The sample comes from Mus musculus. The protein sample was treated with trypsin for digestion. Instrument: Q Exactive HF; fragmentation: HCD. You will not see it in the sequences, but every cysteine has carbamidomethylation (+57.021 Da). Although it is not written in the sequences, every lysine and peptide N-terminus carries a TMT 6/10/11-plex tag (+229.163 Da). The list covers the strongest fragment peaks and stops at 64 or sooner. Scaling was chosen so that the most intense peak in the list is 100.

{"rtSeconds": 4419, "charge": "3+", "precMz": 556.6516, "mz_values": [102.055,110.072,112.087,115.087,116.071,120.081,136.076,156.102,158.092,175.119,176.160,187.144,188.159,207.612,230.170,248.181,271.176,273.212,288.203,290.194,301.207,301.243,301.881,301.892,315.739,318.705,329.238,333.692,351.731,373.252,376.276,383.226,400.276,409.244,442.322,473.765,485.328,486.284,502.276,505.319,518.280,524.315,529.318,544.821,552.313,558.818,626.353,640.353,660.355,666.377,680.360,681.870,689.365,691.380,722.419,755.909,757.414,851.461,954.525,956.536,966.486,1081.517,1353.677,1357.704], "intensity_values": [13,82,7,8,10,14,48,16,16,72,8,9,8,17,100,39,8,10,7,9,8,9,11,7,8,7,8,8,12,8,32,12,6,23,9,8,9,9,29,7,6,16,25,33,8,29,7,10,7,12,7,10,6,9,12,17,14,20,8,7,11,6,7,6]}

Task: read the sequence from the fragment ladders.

Neutral mass 1666.933 Da (precursor m/z 556.6516, 3+).

Stepping through the y ions from the C-terminus, beginning from water plus a proton (19.018):
y1 175.119: +156.101 = R
y2 288.203: +113.084 = L/I
y4 552.313: +264.110 = maybe T + Y; order not shown
y6 722.419: +170.106 = maybe A + V, or G + L/I; order not shown
y7 851.461: +129.042 = E
y8 966.486: +115.025 = D
y9 1081.517: +115.031 = D
Delta (MH+ - last y): 586.42 = K(+229.16) with the terminal +229.16

The steps fix KDDE{170.106}{264.110}LR, where a mass stands for residues that they leave open. Leu and Ile weigh the same, so both are written L.

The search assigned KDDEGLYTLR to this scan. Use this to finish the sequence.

Gap 170.106 -> GL (170.106)
Gap 264.110 -> YT (264.111)
The peptide's calculated mass is 1666.930 Da.

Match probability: 99%
Peak annotations:
* 230.170 = tag ion
* 175.119 = y1+
* 136.076 = Y immonium
* 558.818 = b6++
* 502.276 = b5++
* 409.244 = b3++
* 851.461 = y7+
* 158.092 = y1-NH3+
* 102.055 = E immonium
* 722.419 = y6+
* 351.731 = b2++
* 966.486 = y8+
* 681.870 = b8-H2O++
* 640.353 = b7++
* 473.765 = b4++
* 271.176 = y2-NH3+
* 552.313 = y4+
* 112.087 = R-NH3 immonium
* 288.203 = y2+
* 1081.517 = y9+